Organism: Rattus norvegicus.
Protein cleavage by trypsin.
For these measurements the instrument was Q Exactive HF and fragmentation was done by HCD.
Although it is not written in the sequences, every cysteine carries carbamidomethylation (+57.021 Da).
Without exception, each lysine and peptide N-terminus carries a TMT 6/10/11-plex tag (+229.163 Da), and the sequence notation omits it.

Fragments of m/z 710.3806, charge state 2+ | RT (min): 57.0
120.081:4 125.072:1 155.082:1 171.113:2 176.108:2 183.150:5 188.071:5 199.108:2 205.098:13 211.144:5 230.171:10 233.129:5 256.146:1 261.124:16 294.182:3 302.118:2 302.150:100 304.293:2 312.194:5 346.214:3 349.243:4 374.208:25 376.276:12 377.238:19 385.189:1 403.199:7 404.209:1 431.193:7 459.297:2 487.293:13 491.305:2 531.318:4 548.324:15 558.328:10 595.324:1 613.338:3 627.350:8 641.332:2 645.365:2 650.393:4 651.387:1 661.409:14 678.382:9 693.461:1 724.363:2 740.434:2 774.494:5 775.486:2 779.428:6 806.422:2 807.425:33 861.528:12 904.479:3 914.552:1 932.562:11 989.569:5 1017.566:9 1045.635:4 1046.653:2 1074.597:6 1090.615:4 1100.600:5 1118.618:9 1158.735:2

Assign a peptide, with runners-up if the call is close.
FPGFEPLTPW
Conf.: 0.99

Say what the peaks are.
120.081 is immonium F, 155.082 is PG internal, 171.113 is TP-CO internal, 183.150 is PL-CO internal, 199.108 is TP internal, 205.098 is y1, 211.144 is PL internal, 230.171 is intact tag, 294.182 is PLT-H2O internal, 302.150 is y2, 312.194 is PLT internal, 349.243 is a1, 377.238 is b1, 385.189 is y3-H2O, 403.199 is y3, 431.193 is PGFE internal, 531.318 is b3, 595.324 is y5-H2O, 613.338 is y5, 641.332 is PGFEPL internal, 650.393 is a4, 678.382 is b4, 724.363 is y6-H2O, 779.428 is a5, 807.425 is b5, 904.479 is b6, 989.569 is a7, 1017.566 is b7, 1090.615 is a8, 1100.600 is b8-H2O, 1118.618 is b8

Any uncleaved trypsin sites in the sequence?
Missed cleavages: none.

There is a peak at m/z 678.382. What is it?
The peak at m/z 678.382 is assigned to b4, which represents the first 4 residues (FPGF), charge 1+.

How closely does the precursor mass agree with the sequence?
The calculated m/z comes out at 710.3791, for an error of +2.1 ppm.

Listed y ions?
y1, y2, y3 and y5.